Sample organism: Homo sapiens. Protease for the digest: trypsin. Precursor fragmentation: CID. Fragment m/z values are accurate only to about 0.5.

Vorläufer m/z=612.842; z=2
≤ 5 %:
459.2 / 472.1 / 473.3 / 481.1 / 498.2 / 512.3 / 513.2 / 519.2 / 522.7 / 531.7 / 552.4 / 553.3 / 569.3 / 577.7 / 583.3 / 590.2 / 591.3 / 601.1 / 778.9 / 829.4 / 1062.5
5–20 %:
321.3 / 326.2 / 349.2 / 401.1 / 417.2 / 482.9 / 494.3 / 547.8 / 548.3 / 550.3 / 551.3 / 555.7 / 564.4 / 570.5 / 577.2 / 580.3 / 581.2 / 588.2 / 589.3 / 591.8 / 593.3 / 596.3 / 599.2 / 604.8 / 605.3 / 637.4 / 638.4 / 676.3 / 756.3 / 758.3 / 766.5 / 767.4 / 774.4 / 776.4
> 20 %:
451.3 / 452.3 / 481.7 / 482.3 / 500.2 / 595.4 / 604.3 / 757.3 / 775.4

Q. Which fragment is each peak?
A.
451.3,y1
452.3,y1 13C
459.2,b4
482.3,y6++
550.3,y2
588.2,b5
604.3,parent-H2O++
604.8,parent-NH3++
637.4,y3
756.3,b7-H2O
766.5,y4
774.4,b7

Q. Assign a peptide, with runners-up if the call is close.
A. DFPVESVK(tmtpro) [99%]

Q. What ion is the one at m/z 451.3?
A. Peak at m/z 451.3, assigned y1: the last residue (K), charge 1+.